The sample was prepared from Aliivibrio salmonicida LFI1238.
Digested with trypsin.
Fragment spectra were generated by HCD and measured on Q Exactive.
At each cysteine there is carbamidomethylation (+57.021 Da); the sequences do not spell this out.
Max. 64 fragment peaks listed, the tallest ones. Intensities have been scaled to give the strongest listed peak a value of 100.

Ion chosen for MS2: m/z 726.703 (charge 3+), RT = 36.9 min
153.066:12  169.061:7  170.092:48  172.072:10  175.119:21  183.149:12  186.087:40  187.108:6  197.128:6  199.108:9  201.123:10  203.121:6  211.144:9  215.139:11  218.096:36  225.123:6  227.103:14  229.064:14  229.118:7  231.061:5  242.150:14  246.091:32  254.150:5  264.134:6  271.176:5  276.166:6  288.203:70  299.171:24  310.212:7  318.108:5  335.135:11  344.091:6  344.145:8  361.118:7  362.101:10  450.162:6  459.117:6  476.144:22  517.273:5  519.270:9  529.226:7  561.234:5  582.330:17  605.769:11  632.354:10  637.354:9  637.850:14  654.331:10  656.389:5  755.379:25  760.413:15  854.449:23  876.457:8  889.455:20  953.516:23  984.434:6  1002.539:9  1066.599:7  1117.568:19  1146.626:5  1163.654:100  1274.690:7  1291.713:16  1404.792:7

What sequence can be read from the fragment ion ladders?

The precursor appears at m/z 726.703 with charge 3+; its neutral mass is 2177.087 Da.

Starting from water plus a proton (19.018), the y series reads from the C-terminus:
y1 175.119: +156.101 = R
y2 288.203: +113.084 = L/I
y4 517.273: +229.070 = possibly D + N (order not shown)
y5 654.331: +137.058 = H
y6 755.379: +101.048 = T
y7 854.449: +99.070 = V
y8 953.516: +99.067 = V
y9 1066.599: +113.083 = L/I
y10 1163.654: +97.055 = P
y11 1291.713: +128.059 = Q
y12 1404.792: +113.079 = L/I
Delta (MH+ - last y): 773.30 = unidentified residues

From a start of one proton (1.007), the b ions read from the N-terminal end:
b2 246.091: +245.084 = possibly M + N (order not shown)
b3 361.118: +115.027 = D
b4 476.144: +115.026 = D

Between the cleavages of b 476.144 and y 1404.792, by the precursor mass: 298.17 = unidentified residues

So far the sequence reads <245.084>DD<298.17>LQPLVVTH<229.070>LR, with masses in place of the unread parts. Each L may be isoleucine.

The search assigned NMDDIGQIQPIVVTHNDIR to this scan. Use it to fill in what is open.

The gap of 245.084 is NM, calculated 245.083.
The gap of 298.17 is IGQ, calculated 298.164.
The gap of 229.070 is ND, calculated 229.070.
Its calculated mass is 2177.090 Da, and the precursor gives 2177.087.

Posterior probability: 0.99
Peak assignments:
ion	m/z
y10	1163.654
y2	288.203
GQ internal	186.087
a2	218.096
b2	246.091
y6	755.379
IGQ internal	299.171
y7	854.449
y8	953.516
b4	476.144
y1	175.119
y10^2+	582.330
y11	1291.713
y11-17^2+	637.850
b2-17	229.064
QI internal	242.150
PI-28 internal	183.149
MDD internal	362.101
VT internal	201.123
y5	654.331
PI internal	211.144
y11-18^2+	637.354
DDI internal	344.145
y9	1066.599
y12	1404.792
DI internal	229.118
PIV internal	310.212
y11-17	1274.690
b3	361.118
b3-17	344.091
b4-17	459.117
y4	517.273
y2-17	271.176
y10-17	1146.626
DD internal	231.061